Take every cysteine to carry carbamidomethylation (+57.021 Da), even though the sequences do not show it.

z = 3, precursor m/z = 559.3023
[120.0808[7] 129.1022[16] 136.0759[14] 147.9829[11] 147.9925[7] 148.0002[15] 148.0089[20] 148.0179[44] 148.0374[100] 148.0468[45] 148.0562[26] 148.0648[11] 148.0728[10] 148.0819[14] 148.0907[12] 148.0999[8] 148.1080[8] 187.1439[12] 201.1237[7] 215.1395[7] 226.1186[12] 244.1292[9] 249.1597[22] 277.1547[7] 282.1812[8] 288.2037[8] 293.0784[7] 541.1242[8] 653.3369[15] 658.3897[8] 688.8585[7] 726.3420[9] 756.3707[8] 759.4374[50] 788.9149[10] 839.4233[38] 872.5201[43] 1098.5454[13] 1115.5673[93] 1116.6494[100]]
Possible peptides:
#1 VTVAGLAGK[+8.0142]DPVQCSR[+10.0083] | 65%
Observed mass: 1674.885 Da
Matched peaks: 1116.6494 (b12+), 653.3369 (y12++), 788.9149 (y15++), 756.3707 (y6+), 282.1812 (b3-H2O+), 201.1237 (b2+), 688.8585 (y13++)

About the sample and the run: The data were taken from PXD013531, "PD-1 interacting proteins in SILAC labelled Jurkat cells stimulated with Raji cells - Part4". This one is from Homo sapiens. Recorded for this sample: strain: Jurkat T cells with heavy-labelled Raji B cells; material: PD-1-OST affinity-purified complexes from cell lysate; extract: Strep-Tactin affinity purification. Digested with trypsin. The mass spectrometer was Orbitrap Fusion Lumos. Fragments with a clear isotope pattern were recalculated as singly charged ions.